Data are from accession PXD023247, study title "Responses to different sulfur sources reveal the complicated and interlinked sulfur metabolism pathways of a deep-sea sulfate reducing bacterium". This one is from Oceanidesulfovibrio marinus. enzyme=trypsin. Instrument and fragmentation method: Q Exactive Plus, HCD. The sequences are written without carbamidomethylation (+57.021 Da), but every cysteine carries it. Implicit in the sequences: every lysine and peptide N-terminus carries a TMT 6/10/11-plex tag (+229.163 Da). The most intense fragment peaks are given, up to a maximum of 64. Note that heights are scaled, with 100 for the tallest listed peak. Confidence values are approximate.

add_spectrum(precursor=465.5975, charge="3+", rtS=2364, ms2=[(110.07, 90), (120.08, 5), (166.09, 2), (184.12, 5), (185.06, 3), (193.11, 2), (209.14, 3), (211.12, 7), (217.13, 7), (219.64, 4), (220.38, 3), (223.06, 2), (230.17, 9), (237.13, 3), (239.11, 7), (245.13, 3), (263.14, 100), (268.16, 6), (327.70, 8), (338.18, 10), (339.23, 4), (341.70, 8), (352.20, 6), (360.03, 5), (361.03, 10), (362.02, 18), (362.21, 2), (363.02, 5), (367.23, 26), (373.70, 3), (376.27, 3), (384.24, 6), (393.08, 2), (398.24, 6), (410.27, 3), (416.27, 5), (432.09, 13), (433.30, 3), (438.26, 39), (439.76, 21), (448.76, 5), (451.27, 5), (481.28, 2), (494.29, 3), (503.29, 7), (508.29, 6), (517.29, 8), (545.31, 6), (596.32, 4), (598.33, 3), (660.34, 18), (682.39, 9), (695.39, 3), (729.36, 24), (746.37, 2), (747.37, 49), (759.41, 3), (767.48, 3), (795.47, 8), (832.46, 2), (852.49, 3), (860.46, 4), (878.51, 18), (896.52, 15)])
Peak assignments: imm(H) = 110.07, imm(F) = 120.08, y1 = 166.09, b1++ = 184.12, int HV-CO = 209.14, int TH-CO = 211.12, b2++ = 219.64, intact tag = 230.17, int HV = 237.13, int TH = 239.11, y2-H2O = 245.13, y2 = 263.14, b3++ = 268.16, int THV = 338.18, a1 = 339.23, b4++ = 341.70, int ITH = 352.20, y3 = 362.21, b1 = 367.23, b5++ = 398.24, a2 = 410.27, b2 = 438.26, b6-H2O++ = 439.76, b6++ = 448.76, int ITHV = 451.27, b7-H2O++ = 508.29, b7++ = 517.29, int PFITH = 596.32, b4 = 682.39, y6-H2O = 695.39, a5 = 767.48, b5 = 795.47, b6-H2O = 878.51, b6 = 896.52
Sequence: HAPFITHVPF, 0.99
Chemical formula: C66[13C]4H100N15[15N]O14
Precursor mass error: -0.2 ppm
Share of listed intensity explained: 67%
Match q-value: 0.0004
From protein: Membrane protein insertase YidC (yidC, A0A6P1ZLU5)
Residues: 455-464
Termini: one end was not made by the enzyme
Order not shown by the fragments: none